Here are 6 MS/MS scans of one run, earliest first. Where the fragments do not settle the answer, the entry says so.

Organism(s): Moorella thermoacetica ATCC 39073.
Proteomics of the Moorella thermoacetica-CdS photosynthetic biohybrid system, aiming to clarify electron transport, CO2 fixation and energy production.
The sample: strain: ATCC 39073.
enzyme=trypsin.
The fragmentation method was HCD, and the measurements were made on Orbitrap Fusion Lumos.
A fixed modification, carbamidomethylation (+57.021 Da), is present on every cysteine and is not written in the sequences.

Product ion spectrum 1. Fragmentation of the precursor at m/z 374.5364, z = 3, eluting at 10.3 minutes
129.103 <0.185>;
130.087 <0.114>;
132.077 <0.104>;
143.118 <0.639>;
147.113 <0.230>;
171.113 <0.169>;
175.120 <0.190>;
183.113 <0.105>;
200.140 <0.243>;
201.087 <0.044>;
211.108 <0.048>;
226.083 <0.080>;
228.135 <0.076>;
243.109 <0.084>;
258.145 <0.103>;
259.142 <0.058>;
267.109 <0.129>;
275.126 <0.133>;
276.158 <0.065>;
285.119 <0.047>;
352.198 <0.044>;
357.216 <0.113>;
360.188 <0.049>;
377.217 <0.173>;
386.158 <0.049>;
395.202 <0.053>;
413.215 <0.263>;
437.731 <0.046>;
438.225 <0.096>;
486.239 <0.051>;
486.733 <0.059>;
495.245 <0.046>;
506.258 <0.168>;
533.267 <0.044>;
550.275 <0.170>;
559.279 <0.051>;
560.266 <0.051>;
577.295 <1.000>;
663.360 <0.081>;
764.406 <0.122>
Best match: LNQTLHHEK with an M+2 precursor
Probability correct: 0.99
Could also be: none in contention
Fragment assignments: y(1)-H2O at 129.103, y(1)-NH3 at 130.087, y(1) at 147.113, a(2) at 200.140, b(2)-NH3 at 211.108, b(2) at 228.135, y(2)-H2O at 258.145, y(2) at 276.158, internal-TLH at 352.198, y(3)-H2O at 395.202, y(3) at 413.215, y(7)-H2O++ at 437.731, y(7)-NH3++ at 438.225, y(8)-NH3++ at 495.245, y(4) at 550.275, y(5) at 663.360, y(6) at 764.406

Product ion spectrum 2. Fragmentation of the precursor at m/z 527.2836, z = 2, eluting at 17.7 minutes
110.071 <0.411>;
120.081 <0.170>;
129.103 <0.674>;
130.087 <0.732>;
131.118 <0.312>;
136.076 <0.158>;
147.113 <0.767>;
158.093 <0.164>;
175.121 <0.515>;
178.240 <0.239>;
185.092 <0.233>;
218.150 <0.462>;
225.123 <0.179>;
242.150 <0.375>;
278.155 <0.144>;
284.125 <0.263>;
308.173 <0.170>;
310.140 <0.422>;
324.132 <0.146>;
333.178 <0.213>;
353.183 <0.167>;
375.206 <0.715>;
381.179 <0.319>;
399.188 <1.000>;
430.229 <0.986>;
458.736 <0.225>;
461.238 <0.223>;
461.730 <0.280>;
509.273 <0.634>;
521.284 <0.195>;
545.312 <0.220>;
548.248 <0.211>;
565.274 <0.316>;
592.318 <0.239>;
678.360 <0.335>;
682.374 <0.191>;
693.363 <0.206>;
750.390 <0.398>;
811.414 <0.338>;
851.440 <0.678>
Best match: IQEHGLPMK with an M+1 precursor
Probability correct: 0.99
Could also be: none in contention
Fragment assignments: imm(H) at 110.071, y(1)-H2O at 129.103, y(1)-NH3 at 130.087, y(1) at 147.113, b(2)-NH3 at 225.123, b(2) at 242.150, y(2) at 278.155, internal-HGL at 308.173, internal-EHG at 324.132, y(6)-NH3++ at 333.178, b(3)-H2O at 353.183, y(3) at 375.206, y(8)-H2O++ at 461.238, y(8)-NH3++ at 461.730, y(5) at 545.312, b(5)-NH3 at 548.248, b(5) at 565.274, b(6) at 678.360, y(6) at 682.374, y(7) at 811.414

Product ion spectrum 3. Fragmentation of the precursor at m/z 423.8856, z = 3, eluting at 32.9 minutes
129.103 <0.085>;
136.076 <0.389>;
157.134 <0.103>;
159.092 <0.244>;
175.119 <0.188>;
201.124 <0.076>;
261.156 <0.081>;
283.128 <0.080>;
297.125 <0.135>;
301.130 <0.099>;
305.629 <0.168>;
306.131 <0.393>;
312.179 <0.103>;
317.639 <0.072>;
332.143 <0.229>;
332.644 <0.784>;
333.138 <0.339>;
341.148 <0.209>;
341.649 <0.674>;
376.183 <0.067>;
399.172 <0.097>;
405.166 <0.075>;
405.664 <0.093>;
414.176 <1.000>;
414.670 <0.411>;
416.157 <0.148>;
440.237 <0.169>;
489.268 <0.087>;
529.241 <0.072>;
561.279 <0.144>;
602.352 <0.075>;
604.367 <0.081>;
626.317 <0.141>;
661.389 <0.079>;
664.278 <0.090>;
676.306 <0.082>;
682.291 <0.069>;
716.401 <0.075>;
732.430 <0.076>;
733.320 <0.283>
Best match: YHDLLWQHR with an M+2 precursor
Probability correct: 0.95
Could also be: none in contention
Taxon: Moorella thermoacetica
Fragment assignments: imm(Y) at 136.076, imm(W) at 159.092, y(1) at 175.119, b(2) at 301.130, y(2) at 312.179, b(3) at 416.157, y(3) at 440.237, b(4) at 529.241, y(4) at 626.317

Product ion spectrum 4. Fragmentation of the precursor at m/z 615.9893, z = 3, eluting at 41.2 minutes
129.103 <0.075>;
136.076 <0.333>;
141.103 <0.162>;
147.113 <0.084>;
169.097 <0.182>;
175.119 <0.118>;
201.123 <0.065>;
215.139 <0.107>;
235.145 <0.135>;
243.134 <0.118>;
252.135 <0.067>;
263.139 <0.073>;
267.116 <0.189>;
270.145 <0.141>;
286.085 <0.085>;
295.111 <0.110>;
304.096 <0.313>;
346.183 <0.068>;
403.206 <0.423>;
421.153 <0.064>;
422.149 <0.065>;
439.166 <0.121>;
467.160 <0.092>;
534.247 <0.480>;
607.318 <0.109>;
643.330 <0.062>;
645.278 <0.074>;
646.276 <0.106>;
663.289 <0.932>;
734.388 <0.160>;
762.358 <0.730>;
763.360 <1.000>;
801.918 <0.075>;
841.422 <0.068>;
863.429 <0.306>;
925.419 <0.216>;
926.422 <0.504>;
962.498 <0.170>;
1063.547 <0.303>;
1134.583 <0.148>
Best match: LEAFVDTSGSRPVNPAGK with an M+1 precursor
Probability correct: 0.60
Could also be: none in contention
Fragment assignments: y(1)-H2O at 129.103, y(1) at 147.113, a(2) at 215.139, b(2) at 243.134, y(13)++ at 643.330, y(16)++ at 801.918, b(17)-NH3++ at 841.422

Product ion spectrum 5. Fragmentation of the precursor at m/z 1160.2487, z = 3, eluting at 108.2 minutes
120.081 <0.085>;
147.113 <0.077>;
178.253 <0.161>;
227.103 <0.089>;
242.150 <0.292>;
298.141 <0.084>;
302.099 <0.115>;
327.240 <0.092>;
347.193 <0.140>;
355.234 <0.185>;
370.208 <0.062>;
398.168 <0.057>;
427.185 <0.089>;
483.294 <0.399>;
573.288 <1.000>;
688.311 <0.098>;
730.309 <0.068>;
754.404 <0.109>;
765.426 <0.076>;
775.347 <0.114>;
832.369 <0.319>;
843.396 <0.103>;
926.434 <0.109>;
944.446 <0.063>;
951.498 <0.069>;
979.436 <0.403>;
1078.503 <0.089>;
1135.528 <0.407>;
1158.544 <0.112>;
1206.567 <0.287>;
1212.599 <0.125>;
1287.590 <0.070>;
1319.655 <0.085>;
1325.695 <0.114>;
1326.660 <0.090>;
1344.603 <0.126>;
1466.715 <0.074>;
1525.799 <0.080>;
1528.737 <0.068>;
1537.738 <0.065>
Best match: AGLLQPGQDAGGFLTVDEGIAFLAGVFGSDPEAEK with an M+2 precursor
Probability correct: 0.99
Could also be: none in contention
Taxon: Moorella thermoacetica
Fragment assignments: imm(F) at 120.081, y(1) at 147.113, internal-PE at 227.103, b(3) at 242.150, internal-PEA at 298.141, internal-DEG at 302.099, a(4) at 327.240, y(3) at 347.193, b(4) at 355.234, internal-PGQD at 398.168, internal-PEAE at 427.185, b(5) at 483.294, y(5) at 573.288, y(6) at 688.311, b(8) at 765.426, y(7) at 775.347, y(8) at 832.369, b(10) at 951.498, y(9) at 979.436, y(10) at 1078.503, y(11) at 1135.528, y(12) at 1206.567, b(13) at 1212.599, y(13) at 1319.655, b(14) at 1325.695, y(14) at 1466.715, b(16) at 1525.799, y(15) at 1537.738

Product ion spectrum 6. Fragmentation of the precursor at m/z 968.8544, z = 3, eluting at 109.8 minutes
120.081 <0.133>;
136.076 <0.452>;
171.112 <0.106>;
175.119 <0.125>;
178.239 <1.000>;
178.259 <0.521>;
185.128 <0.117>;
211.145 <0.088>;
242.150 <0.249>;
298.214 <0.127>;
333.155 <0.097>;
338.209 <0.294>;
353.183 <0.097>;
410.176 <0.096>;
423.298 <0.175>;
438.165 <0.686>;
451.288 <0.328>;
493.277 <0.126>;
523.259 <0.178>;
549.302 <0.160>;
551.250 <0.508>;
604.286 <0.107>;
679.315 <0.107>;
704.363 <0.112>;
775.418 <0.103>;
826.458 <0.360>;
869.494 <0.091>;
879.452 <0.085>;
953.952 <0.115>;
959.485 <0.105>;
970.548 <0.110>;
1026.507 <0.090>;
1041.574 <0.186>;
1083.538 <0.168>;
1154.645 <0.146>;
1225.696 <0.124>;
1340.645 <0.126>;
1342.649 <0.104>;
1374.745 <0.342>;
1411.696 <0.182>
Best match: ALIIGGGVAGLTAALN[Deamidated]VAEQGFEAYIVER with an M+1 precursor
Probability correct: 0.80
Could also be: ALIIGGGVAGLTAALNVAEQGFEAYIVER with an M+2 precursor, probability 0.05
Fragment assignments, taking the likeliest candidate: imm(F) at 120.081, imm(Y) at 136.076, y(1) at 175.119, b(2) at 185.128, b(3) at 298.214, y(7) at 879.452, y(8) at 1026.507, y(9) at 1083.538, y(11) at 1340.645, y(12) at 1411.696